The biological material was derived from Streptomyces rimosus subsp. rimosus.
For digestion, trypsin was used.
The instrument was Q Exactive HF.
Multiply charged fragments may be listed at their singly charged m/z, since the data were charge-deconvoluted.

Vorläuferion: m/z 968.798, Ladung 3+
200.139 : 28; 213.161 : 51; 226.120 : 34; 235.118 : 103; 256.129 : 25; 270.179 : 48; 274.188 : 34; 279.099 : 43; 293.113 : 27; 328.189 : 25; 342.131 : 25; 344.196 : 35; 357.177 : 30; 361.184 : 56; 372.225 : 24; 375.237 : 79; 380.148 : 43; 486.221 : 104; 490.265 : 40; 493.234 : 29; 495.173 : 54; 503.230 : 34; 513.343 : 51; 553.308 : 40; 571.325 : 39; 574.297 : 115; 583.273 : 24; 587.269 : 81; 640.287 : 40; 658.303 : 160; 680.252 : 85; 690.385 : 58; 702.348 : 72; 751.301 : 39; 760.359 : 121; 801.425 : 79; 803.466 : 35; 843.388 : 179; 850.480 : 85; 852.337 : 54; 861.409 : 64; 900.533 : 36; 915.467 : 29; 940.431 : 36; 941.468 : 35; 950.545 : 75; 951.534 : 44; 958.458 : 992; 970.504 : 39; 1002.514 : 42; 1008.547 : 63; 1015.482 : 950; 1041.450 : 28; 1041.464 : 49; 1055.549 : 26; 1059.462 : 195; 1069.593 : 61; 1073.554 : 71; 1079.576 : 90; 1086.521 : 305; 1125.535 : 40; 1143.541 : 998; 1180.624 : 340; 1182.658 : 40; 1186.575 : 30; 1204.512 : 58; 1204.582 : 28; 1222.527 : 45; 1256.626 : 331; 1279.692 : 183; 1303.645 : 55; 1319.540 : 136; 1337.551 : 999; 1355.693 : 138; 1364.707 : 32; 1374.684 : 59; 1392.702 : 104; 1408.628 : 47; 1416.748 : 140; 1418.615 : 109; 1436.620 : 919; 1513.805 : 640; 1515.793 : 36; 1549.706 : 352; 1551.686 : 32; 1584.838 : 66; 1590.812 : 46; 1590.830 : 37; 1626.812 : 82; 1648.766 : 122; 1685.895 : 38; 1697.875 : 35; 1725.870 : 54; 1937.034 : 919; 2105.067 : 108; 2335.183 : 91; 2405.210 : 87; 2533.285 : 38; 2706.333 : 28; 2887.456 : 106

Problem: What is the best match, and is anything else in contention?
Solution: PGTTETAGQDTYDVIVLGAGPTGENVADR
ID confidence: 0.99
Other contenders: nothing close

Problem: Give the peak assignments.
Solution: {"y3": 361.184, "y5": 574.297, "y7": 760.359, "y8": 861.409, "y9": 958.458, "y10": 1015.482, "y11": 1086.521, "y12": 1143.541, "y13": 1256.626, "y14": 1355.693, "b3": 256.129, "b4": 357.177, "b5": 486.221, "b6": 587.269, "b7": 658.303, "b9": 843.388, "b11": 1059.462, "b12": 1222.527, "b13": 1337.551, "b14": 1436.620, "b15": 1549.706, "b16": 1648.766, "y12-H2O": 1125.535, "b11-H2O": 1041.450, "b12-H2O": 1204.512, "b13-H2O": 1319.540, "b14-H2O": 1418.615, "a14": 1408.628, "int(VI)": 213.161, "int(AGP)": 226.120, "int(YD)": 279.099, "int(DVI)": 328.189, "int(DTY)": 380.148, "int(DTYD)": 495.173}